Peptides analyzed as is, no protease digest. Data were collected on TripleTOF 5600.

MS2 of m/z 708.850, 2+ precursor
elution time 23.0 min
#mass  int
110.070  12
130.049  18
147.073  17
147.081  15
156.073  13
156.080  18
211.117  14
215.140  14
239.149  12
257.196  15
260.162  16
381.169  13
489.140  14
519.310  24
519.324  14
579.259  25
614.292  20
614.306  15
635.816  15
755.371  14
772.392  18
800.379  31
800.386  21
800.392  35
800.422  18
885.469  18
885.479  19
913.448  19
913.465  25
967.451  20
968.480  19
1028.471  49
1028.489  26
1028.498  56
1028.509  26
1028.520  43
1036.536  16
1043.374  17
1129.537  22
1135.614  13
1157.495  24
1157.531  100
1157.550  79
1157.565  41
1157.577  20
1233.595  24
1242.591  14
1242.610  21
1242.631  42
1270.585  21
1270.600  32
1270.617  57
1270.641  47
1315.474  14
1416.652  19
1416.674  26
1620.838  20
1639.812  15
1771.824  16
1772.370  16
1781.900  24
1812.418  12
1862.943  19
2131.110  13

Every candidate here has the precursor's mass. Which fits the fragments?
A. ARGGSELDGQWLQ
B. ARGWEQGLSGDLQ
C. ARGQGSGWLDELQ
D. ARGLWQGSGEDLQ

C, ARGQGSGWLDELQ.

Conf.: 99%
Ions assigned: 130.05 = y1-NH3+; 211.12 = b2-NH3+; 260.16 = y2+; 614.31 = b7+; 635.82 = b12++; 800.38 = b8+; 885.47 = a9+; 913.47 = b9+; 1028.49 = b10+; 1129.54 = a11+; 1157.53 = b11+; 1270.62 = b12+